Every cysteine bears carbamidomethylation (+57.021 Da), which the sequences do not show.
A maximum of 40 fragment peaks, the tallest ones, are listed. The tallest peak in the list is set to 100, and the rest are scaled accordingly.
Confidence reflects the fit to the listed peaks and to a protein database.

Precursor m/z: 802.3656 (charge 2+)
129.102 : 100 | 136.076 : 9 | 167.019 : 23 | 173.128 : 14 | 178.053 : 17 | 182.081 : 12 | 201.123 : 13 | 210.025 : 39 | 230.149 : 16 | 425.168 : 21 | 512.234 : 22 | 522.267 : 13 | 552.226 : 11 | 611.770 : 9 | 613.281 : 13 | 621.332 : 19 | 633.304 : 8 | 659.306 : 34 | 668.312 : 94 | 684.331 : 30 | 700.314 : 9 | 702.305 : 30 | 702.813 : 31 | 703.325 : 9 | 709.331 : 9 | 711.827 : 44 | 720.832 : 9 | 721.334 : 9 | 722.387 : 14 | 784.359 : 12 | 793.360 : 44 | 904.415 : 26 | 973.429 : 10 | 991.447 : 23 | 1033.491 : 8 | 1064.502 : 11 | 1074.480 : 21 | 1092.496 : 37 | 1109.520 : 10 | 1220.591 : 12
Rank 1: LSPRDDGYSTKDSY
Conf.: confident, 99%
Runners-up: nothing close
Formula: C68H102N18O27; Mass error: +0.3 ppm; Backbone bonds with an ion: 8 of 13; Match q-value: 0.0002
Annotation: imm(Y) at 136.076; a2 at 173.128; y1 at 182.081; b2 at 201.123; internal TK at 230.149; y4 at 512.234; y5 at 613.281; b12-18^2+ at 659.306; b12^2+ at 668.312; b6 at 684.331; y6 at 700.314; y12^2+ at 702.305; y12^2+ isotope at 702.813; b13^2+ at 711.827; precursor-18^2+ at 793.360; b8 at 904.415; b9-18 at 973.429; b9 at 991.447; a10 at 1064.502; b10-18 at 1074.480; b10 at 1092.496; b11 at 1220.591

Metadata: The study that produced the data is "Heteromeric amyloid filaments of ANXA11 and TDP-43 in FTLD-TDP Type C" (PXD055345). organism=Homo sapiens. Digestion of the proteins employed chymotrypsin. The spectra come from Q Exactive Plus, and fragmentation was by HCD.